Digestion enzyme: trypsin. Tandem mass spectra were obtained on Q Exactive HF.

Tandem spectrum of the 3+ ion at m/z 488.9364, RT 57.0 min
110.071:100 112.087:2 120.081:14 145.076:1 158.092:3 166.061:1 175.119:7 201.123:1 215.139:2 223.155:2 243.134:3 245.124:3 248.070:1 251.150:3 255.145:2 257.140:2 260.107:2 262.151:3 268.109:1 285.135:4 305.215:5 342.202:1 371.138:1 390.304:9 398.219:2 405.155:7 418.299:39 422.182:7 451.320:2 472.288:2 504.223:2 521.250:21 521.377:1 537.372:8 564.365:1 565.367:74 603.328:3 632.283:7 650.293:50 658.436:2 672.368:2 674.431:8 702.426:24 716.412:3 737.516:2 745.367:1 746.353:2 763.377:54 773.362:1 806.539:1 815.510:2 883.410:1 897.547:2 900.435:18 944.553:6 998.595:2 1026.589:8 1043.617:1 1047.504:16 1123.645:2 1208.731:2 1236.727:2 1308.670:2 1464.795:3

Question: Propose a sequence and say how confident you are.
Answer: [TMTpro]-IFHLEVC[Carbamidomethyl]SR
Chance of being right: 0.99
Other contenders: none

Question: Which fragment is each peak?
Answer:
m/z 175.119: y(1)
m/z 262.151: y(2)
m/z 422.182: y(3)
m/z 521.250: y(4)
m/z 650.293: y(5)
m/z 763.377: y(6)
m/z 900.435: y(7)
m/z 1047.504: y(8)
m/z 418.299: b(1)
m/z 565.367: b(2)
m/z 702.426: b(3)
m/z 815.510: b(4)
m/z 944.553: b(5)
m/z 1043.617: b(6)
m/z 158.092: y(1)-NH3
m/z 245.124: y(2)-NH3
m/z 405.155: y(3)-NH3
m/z 504.223: y(4)-NH3
m/z 632.283: y(5)-H2O
m/z 745.367: y(6)-H2O
m/z 746.353: y(6)-NH3
m/z 883.410: y(7)-NH3
m/z 390.304: a(1)
m/z 537.372: a(2)
m/z 674.431: a(3)
m/z 1464.795: parent
m/z 215.139: LE-CO internal
m/z 223.155: HL-CO internal
m/z 243.134: LE internal
m/z 248.070: C[Carbamidomethyl]S internal
m/z 251.150: HL internal
m/z 257.140: FH-CO internal
m/z 260.107: VC[Carbamidomethyl] internal
m/z 285.135: FH internal
m/z 342.202: LEV internal
m/z 398.219: FHL internal
m/z 110.071: H immonium
m/z 112.087: R-NH3 immonium
m/z 120.081: F immonium
m/z 305.215: cleaved tag

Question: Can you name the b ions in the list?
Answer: b1, b2, b3, b4, b5 and b6.

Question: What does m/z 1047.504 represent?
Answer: Assignment for m/z 1047.504: y(8), i.e. the last 8 residues (FHLEVCSR), charge 1+.